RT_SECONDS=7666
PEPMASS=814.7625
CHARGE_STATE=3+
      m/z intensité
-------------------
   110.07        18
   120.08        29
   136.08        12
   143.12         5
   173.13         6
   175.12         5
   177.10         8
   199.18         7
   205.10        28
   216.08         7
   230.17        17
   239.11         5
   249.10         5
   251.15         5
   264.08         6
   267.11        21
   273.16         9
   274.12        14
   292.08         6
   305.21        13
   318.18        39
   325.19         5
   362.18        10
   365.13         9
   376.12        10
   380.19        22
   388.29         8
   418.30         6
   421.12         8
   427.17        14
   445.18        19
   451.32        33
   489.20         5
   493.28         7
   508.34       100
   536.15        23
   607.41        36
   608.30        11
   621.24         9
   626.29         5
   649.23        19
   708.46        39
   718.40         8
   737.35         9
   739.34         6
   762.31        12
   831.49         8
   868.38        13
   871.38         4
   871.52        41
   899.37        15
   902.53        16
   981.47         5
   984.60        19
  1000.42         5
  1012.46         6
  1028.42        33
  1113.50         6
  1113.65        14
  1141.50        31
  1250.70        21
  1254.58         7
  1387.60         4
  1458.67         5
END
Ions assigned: 110.07 is imm H, 120.08 is imm F, 136.08 is imm Y, 177.10 is a2, 205.10 is b2, 239.11 is internal-HE-CO, 249.10 is internal-HE-H2O, 251.15 is internal-IH, 264.08 is internal-C(cam)M-CO, 267.11 is internal-HE, 274.12 is internal-IC(cam), 292.08 is internal-C(cam)M, 305.21 is intact tag, 318.18 is b3, 362.18 is internal-IHE-H2O, 376.12 is internal-MED, 380.19 is internal-IHE, 421.12 is internal-C(cam)ME, 451.32 is y1, 489.20 is internal-MEDL, 493.28 is internal-LIHE, 508.34 is y2, 536.15 is internal-C(cam)MED, 607.41 is y3, 708.46 is y4, 871.52 is y5, 984.60 is y6, 1113.65 is y7, 1250.70 is y8, 1458.67 is b12
Hits:
#1 FGIIC(cam)MEDLIHEIYTVGK(tmtpro) (secure, 99%)
PTMs: carbamidomethylation on C5 and a TMTpro tag on K18; Chemical formula: C105[13C]7H177N23[15N]2O31S2; Matched intensity: 63%; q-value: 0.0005

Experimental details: The material is from Mus musculus. The sample: material: chondrocytes; extract: total protein (unenriched); fraction: 12. Proteins were cut into peptides with trypsin. The mass spectrometer used for acquisition was Orbitrap Fusion Lumos.